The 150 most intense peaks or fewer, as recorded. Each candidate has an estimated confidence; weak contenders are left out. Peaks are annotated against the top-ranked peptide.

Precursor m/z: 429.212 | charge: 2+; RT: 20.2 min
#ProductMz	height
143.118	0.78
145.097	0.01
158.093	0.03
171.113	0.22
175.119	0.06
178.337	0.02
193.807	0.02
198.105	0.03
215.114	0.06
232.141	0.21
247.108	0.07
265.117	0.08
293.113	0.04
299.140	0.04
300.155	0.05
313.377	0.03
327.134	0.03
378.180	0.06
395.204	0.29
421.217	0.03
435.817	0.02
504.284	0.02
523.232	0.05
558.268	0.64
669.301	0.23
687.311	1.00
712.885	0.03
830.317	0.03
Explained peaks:
| m/z | ion |
|---|---|
| 175.119 | y1 +R |
| 232.141 | y2 +G |
| 395.204 | y3 +Y |
| 558.268 | y4 +Y |
| 687.311 | y5 +E |
| 171.113 | b2 +GL |
| 300.155 | b3 +E |
| 158.093 | y1-NH3 |
| 215.114 | y2-NH3 |
| 378.180 | y3-NH3 |
| 669.301 | y5-H2O |
| 143.118 | a2 |
| 265.117 | internal EY-CO |
| 293.113 | internal EY |
| 299.140 | internal YY-CO |
| 327.134 | internal YY |
Leading candidate: GLEYYGR
Posterior probability: 0.99
Mods: none | Monoisotopic mass: 856.4079 Da | Matched intensity: 92% | Termini: one end was not made by the enzyme

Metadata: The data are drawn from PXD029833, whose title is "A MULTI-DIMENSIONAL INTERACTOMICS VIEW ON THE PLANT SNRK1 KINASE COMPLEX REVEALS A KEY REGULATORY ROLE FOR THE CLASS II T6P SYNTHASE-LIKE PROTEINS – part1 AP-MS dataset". Taxonomy: Arabidopsis thaliana. Proteolysis was carried out with trypsin.